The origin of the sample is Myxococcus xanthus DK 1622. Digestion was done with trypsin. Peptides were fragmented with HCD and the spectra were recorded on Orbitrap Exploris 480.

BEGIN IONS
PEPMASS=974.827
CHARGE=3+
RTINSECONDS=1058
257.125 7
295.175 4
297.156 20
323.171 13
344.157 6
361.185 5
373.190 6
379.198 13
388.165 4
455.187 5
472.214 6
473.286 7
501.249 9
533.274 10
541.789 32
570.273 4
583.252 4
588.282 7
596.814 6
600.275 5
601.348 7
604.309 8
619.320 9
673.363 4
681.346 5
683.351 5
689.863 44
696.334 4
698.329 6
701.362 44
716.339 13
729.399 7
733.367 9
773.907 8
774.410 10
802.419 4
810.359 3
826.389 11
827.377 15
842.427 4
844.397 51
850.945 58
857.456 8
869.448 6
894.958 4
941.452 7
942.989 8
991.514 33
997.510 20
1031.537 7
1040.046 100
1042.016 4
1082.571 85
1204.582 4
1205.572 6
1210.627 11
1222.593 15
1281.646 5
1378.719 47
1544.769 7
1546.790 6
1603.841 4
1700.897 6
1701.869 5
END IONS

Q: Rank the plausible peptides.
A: LMQQSQQPPPSPGPAPAQPQQQQGGLAR
ID confidence: 0.99
Alternatives: -

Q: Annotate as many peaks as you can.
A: 257.125 [int. QQ]; 297.156 [int. PAQ]; 323.171 [int. QPP]; 344.157 [int. QQS]; 373.190 [b(3)]; 379.198 [int. PPPS]; 388.165 [int. MQQ]; 472.214 [int. QQSQ]; 473.286 [y(5)]; 501.249 [b(4)]; 533.274 [y(10)-NH3 2+]; 541.789 [y(10) 2+]; 570.273 [b(5)-H2O]; 588.282 [b(5)]; 601.348 [y(6)]; 681.346 [y(13)-NH3 2+]; 689.863 [y(13) 2+]; 698.329 [b(6)-H2O]; 716.339 [b(6)]; 729.399 [y(7)]; 773.907 [y(15) 2+]; 774.410 [y(15) 2+ 13C]; 802.419 [y(16) 2+]; 826.389 [b(7)-H2O]; 827.377 [b(7)-NH3]; 842.427 [y(17)-NH3 2+]; 844.397 [b(7)]; 850.945 [y(17) 2+]; 857.456 [y(8)]; 941.452 [b(8)]; 942.989 [y(19) 2+]; 991.514 [y(20) 2+]; 1031.537 [y(21)-NH3 2+]; 1040.046 [y(21) 2+]; 1082.571 [y(10)]; 1204.582 [b(11)-H2O]; 1205.572 [b(11)-NH3]; 1210.627 [y(11)]; 1222.593 [b(11)]; 1378.719 [y(13)]; 1544.769 [b(15)]; 1603.841 [y(16)]; 1700.897 [y(17)]